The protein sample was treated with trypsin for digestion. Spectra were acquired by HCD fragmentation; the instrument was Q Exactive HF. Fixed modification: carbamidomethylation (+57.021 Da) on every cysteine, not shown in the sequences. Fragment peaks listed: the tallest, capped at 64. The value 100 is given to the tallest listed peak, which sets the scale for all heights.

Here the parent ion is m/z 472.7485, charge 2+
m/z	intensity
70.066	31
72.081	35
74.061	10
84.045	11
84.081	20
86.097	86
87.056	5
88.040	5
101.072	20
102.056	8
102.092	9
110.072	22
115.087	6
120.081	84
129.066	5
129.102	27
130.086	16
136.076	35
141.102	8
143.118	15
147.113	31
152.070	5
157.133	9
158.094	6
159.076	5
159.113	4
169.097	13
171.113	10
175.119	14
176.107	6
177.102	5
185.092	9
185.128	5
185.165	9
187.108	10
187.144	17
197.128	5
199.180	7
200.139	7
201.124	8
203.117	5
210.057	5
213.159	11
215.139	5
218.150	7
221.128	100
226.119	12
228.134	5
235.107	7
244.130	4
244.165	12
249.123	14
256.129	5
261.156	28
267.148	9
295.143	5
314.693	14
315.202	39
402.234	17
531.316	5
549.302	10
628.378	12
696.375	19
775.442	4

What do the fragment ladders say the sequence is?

Precursor m/z = 472.7485, charge = 2+, neutral mass = 943.482 Da.

For the y series, read from the C-terminus and start from water plus a proton (19.018):
y1 147.113: +128.095 = K
y2 218.150: +71.037 = A
y3 315.202: +97.052 = P
y4 402.234: +87.032 = S
y5 549.302: +147.068 = F
y6 696.375: +147.073 = F
Subtracting the last y ion from MH+: 248.11 = a mass that would fit F + T

Putting the steps together: [248.11]FFSPAK. This is not a full sequence.

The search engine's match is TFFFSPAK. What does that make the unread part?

248.11 Da is TF, whose residues add up to 248.116.
Its calculated mass is 943.480 Da, and the precursor gives 943.482.

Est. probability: 99%
Peak assignments: 147.113 [y1+], 218.150 [y2+], 315.202 [y3+], 402.234 [y4+], 549.302 [y5+], 696.375 [y6+], 249.123 [b2+], 129.102 [y1-H2O+], 130.086 [y1-NH3+], 200.139 [y2-H2O+], 201.124 [y2-NH3+], 74.061 [a1+], 221.128 [a2+], 256.129 [int. SPA], 70.066 [immonium P], 84.081 [immonium K-NH3], 120.081 [immonium F]